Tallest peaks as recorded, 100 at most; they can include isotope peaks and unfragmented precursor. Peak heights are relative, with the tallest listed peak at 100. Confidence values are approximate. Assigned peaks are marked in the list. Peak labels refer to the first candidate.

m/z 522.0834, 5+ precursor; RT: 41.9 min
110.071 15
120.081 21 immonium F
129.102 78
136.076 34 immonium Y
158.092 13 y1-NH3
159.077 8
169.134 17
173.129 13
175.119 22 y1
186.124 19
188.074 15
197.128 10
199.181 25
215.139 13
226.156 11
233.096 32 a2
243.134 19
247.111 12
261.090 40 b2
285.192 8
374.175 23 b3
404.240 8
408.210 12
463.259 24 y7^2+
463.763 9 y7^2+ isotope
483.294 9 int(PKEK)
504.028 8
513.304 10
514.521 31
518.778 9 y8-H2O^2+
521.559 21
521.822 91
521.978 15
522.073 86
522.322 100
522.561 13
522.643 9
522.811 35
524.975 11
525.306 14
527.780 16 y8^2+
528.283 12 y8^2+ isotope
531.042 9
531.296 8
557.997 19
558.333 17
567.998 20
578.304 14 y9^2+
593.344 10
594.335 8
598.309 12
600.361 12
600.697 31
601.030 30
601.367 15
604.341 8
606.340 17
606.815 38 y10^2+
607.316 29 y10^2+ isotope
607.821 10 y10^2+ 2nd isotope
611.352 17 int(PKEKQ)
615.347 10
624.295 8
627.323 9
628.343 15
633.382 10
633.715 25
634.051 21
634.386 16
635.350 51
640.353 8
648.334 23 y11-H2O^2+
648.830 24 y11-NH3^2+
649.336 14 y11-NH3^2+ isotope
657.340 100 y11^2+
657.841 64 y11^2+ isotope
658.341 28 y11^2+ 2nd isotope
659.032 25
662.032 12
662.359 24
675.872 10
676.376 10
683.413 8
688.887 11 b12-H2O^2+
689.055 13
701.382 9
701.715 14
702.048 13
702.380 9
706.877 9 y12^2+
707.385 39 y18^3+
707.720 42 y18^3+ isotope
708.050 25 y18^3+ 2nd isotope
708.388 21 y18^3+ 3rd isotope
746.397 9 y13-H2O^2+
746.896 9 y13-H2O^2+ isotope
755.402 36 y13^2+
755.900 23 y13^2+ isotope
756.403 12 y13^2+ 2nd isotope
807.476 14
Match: MELIPKEKQPVTGTEGAFYRRR
Conf.: near certain
PTMs: none; Calculated monoisotopic mass: 2605.3799 Da; Bond coverage: 11 of 21; Source protein: LIM and cysteine-rich domains protein 1 (LMCD1, Q9NZU5); Protein positions: 134-155; Organism: Homo sapiens; Residues the ladder does not order: M1-E2, P5-Q9, G16-R21

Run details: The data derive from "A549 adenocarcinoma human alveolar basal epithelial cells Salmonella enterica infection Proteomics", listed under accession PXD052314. The study covers Escherichia coli and Homo sapiens. Sample details: strain: A549; material: cells. Digestion: none; peptides measured without protease treatment. Instrument: Orbitrap Exploris 480, HCD.